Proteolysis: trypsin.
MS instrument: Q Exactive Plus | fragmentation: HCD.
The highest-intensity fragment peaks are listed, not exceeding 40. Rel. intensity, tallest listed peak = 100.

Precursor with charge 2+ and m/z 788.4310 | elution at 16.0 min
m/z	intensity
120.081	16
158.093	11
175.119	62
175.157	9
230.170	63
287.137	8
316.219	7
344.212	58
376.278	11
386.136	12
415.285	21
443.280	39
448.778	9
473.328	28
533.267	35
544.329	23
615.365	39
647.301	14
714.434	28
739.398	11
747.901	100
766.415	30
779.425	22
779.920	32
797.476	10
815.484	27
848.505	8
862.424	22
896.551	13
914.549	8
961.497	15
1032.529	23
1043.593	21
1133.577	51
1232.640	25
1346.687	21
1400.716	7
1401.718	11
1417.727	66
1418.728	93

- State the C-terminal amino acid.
  Arginine, written R.

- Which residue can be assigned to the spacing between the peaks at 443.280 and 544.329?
  The two peaks differ by 101.049; this matches threonine (T), residue mass 101.048.

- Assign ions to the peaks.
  [(175.119, "y1 +R"), (533.267, "y4 +TQE"), (862.424, "y7 +TVE"), (961.497, "y8 +V"), (1032.529, "y9 +A"), (1133.577, "y10 +T"), (1232.640, "y11 +V"), (344.212, "b1 +[TMT6plex]-N"), (443.280, "b2 +V"), (544.329, "b3 +T"), (615.365, "b4 +A"), (714.434, "b5 +V"), (815.484, "b6 +T"), (914.549, "b7 +V"), (1043.593, "b8 +E"), (158.093, "y1-NH3"), (287.137, "y2-NH3"), (797.476, "b6-H2O"), (316.219, "a1"), (415.285, "a2"), (779.425, "precursor-H2O²⁺"), (779.920, "precursor-NH3²⁺"), (230.170, "cleaved tag")]

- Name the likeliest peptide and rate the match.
  [TMT6plex]-NVTAVTVETQER, very high, 99%

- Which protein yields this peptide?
  A-kinase anchoring protein 12 (AKAP12, A0A8V0XQ88), residues 318 to 329.

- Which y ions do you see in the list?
  y1, y4, y7, y8, y9, y10 and y11.